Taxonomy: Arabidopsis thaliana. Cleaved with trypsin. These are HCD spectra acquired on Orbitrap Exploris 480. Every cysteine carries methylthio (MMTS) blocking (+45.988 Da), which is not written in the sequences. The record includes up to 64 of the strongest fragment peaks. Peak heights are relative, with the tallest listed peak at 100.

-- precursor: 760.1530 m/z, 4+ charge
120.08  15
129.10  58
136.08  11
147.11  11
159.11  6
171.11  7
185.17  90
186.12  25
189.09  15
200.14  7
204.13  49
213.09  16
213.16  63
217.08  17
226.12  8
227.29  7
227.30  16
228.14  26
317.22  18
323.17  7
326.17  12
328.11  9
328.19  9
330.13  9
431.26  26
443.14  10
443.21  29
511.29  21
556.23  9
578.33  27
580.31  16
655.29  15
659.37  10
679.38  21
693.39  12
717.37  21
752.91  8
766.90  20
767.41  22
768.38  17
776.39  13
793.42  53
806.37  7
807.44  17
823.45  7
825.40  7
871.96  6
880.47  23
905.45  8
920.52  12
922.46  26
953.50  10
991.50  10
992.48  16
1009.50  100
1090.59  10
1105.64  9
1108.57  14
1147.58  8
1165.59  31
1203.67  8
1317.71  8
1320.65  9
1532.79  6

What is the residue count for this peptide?
The peptide is 29 residues long.

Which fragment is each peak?
Imm-F (120.08); y1-H2O (129.10); y1 (147.11); y3++ (159.11); internal LG (171.11); a2 (185.17); y2-H2O (186.12); internal SE-CO (189.09); internal LN-CO (200.14); y2 (204.13); internal DP (213.09); b2 (213.16); internal SE (217.08); internal PQ (226.12); internal LN (228.14); y3 (317.22); internal PPQ (323.17); internal PDL (326.17); internal DDP (328.11); b3 (328.19); internal VDD (330.13); y4 (431.26); internal DDPD (443.14); b4 (443.21); internal PDLGK (511.29); y5 (578.33); internal PPQTGV (580.31); b6 (655.29); y6 (679.38); b14++ (717.37); b15++ (766.90); b15++ 13C (767.41); b7 (768.38); y7-NH3 (776.39); y7 (793.42); b16++ (823.45); b8 (825.40); b17-NH3++ (871.96); b17++ (880.47); y8-NH3 (905.45); y8 (922.46); b9 (953.50); y9-H2O (991.50); y9-NH3 (992.48); y9 (1009.50); y10 (1108.57); y11 (1165.59); b15 (1532.79)

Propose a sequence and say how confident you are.
IVDDPDLGKPPQTGVLNLGVSENTFNIGK
ID confidence: 0.99

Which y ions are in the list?
y1, y2, y3, y4, y5, y6, y7, y8, y9, y10 and y11.